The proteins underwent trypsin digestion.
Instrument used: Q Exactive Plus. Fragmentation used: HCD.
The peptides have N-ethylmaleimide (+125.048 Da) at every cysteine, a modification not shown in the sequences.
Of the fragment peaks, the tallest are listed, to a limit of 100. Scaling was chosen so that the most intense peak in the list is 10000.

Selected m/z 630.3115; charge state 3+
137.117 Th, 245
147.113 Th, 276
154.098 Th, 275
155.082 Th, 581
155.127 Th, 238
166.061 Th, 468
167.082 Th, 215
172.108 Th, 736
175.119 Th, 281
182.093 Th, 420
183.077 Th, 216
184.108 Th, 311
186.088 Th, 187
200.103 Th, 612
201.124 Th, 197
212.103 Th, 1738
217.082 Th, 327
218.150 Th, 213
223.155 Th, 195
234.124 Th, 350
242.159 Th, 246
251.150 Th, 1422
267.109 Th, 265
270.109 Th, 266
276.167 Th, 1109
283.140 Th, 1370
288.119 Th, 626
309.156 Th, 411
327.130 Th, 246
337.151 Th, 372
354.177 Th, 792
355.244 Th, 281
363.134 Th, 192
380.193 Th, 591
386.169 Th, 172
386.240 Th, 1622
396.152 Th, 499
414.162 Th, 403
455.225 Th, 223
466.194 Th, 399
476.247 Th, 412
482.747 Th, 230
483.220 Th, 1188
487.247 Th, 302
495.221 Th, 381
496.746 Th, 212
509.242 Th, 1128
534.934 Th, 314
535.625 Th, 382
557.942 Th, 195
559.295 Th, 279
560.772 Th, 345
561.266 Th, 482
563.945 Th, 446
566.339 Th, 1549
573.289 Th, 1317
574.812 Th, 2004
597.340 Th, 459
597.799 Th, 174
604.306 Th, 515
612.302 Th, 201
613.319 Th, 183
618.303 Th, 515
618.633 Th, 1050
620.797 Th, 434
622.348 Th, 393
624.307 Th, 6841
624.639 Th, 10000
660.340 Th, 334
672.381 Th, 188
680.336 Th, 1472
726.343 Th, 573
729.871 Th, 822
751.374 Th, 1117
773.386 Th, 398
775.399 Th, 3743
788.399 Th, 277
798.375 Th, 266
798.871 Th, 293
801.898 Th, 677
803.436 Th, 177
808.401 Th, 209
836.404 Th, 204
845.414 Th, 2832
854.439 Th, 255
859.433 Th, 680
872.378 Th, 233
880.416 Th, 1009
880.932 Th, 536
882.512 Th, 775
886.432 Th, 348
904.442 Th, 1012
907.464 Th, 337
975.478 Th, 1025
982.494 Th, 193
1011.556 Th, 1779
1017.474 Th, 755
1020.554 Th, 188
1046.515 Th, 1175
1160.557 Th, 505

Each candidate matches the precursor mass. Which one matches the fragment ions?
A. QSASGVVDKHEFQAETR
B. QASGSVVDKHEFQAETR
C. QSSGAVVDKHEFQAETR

QASGSVVDKHEFQAETR, choice B. Number of matched b and y ions: 13 for A, 16 for B and 12 for C.

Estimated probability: 99%
Peak labels:
| m/z | ion |
|---|---|
| 172.108 | a2 |
| 175.119 | y1 |
| 182.093 | b2-H2O |
| 183.077 | b2-NH3 |
| 200.103 | b2 |
| 267.109 | internal HE |
| 270.109 | b3-NH3 |
| 276.167 | y2 |
| 327.130 | b4-NH3 |
| 414.162 | b5-NH3 |
| 476.247 | y4 |
| 496.746 | b10-NH3++ |
| 509.242 | y8++ |
| 534.934 | y14+++ |
| 560.772 | b11-H2O++ |
| 561.266 | b11-NH3++ |
| 563.945 | y15+++ |
| 573.289 | y9++ |
| 604.306 | y5 |
| 612.302 | b7-NH3 |
| 624.307 | prec-H2O+++ |
| 624.639 | prec-NH3+++ |
| 680.336 | y11++ |
| 726.343 | b8-H2O |
| 729.871 | y12++ |
| 751.374 | y6 |
| 773.386 | y13++ |
| 798.375 | b15-H2O++ |
| 798.871 | b15-NH3++ |
| 801.898 | y14++ |
| 836.404 | y15-H2O++ |
| 845.414 | y15++ |
| 854.439 | b9-H2O |
| 880.416 | y7 |
| 880.932 | y16++ |
| 1017.474 | y8 |